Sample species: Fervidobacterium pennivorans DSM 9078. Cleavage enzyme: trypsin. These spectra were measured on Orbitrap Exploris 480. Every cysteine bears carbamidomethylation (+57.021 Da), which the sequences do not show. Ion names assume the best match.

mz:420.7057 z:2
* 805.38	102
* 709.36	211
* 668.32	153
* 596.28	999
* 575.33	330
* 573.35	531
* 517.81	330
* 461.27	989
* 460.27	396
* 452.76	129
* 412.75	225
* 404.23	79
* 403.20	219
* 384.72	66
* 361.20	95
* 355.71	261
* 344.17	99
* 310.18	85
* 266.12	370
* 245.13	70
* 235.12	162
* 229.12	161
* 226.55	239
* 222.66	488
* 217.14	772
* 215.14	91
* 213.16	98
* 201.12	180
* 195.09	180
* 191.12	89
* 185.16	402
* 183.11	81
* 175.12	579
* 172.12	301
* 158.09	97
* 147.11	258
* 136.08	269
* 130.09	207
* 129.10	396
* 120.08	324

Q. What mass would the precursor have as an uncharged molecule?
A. Neutral mass = 2 × (m/z − 1.00728) = 839.397 Da.

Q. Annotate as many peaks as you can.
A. 175.12 [y1 +R], 596.28 [y5], 709.36 [y6 +I], 245.13 [b2 +MI], 158.09 [y1-NH3], 217.14 [a2], 136.08 [imm Y]

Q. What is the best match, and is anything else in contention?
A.
#1 MIGYNSR | probable, 90%